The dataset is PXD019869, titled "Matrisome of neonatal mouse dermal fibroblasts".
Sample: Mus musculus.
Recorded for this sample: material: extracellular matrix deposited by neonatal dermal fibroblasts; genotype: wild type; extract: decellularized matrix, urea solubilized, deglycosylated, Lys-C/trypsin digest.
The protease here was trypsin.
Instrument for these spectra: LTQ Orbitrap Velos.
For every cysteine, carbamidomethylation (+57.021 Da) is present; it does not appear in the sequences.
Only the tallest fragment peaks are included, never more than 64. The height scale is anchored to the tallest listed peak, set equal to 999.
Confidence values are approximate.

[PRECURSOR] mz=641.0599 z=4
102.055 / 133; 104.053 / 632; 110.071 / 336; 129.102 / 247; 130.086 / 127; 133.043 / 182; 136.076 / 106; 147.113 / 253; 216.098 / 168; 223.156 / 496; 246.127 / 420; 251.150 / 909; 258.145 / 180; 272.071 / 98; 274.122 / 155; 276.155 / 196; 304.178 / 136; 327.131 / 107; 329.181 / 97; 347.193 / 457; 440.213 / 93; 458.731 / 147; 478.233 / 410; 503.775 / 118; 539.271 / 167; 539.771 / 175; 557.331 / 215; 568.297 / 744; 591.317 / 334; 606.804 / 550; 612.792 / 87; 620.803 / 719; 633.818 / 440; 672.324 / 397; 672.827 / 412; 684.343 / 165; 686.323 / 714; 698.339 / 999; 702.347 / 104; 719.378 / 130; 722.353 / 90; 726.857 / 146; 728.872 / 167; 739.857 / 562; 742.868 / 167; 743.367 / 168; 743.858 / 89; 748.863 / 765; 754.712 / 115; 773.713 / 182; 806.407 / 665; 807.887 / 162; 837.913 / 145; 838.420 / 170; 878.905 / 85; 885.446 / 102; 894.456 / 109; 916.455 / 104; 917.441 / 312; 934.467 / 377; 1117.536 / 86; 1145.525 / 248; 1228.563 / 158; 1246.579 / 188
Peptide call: HLAAENRLTEMETMQSQLMAEK
ID confidence: 0.99
Modifications: none
Molecular formula: C105H177N31O37S3
Cleavages seen: 14 of 21
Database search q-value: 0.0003
Protein's organism: Mus musculus
Neutral mass: 2560.210 Da
Fragment matches: y1 +K = 147.113 | y2 +E = 276.155 | y3 +A = 347.193 | y4 +M = 478.233 | y5 +L = 591.317 | y6 +Q = 719.378 | y7 +S = 806.407 | y8 +Q = 934.467 | b2 +HL = 251.150 | b9++ = 503.775 | b10++ +E = 568.297 | b11++ +M = 633.818 | b12++ +E = 698.339 | b13++ +T = 748.863 | y1-H2O = 129.102 | y1-NH3 = 130.086 | y2-H2O = 258.145 | y3-H2O = 329.181 | y6-NH3 = 702.347 | y8-H2O = 916.455 | y8-NH3 = 917.441 | y8-H2O++ = 458.731 | b3-H2O = 304.178 | b13-H2O++ = 739.857 | a2 = 223.156 | int. QS = 216.098 | imm(E) = 102.055 | imm(M) = 104.053 | imm(H) = 110.071